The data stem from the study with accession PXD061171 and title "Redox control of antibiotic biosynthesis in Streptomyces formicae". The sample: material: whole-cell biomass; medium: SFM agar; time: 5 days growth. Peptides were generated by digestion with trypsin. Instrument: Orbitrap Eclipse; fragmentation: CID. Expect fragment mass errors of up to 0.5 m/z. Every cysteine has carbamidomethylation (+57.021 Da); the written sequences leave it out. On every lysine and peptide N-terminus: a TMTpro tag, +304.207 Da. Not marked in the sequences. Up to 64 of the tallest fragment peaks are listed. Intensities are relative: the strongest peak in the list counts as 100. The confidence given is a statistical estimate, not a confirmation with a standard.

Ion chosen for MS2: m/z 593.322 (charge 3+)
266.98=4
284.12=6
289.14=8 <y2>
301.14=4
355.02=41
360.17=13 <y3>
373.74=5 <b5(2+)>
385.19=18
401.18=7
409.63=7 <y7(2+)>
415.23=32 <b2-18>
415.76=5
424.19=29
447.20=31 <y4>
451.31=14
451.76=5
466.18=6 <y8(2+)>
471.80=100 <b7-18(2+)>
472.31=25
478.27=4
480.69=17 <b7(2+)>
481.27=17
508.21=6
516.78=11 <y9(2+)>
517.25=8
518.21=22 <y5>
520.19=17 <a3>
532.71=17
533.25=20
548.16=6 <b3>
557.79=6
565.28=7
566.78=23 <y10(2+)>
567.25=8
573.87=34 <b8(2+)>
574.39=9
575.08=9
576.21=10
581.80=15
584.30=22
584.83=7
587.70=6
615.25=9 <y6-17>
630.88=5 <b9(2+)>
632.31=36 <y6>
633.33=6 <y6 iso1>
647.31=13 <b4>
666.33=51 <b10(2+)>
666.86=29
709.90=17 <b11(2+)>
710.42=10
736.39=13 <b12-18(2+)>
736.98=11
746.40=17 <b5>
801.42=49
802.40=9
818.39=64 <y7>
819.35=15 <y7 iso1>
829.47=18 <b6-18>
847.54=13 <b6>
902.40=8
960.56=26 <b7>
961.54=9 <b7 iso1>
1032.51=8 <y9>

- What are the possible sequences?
  #1 AGDVVTLWNASANR	99%

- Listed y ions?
  y2, y3, y4, y5, y6, y7, y8, y9 and y10.

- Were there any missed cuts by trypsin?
  No, none.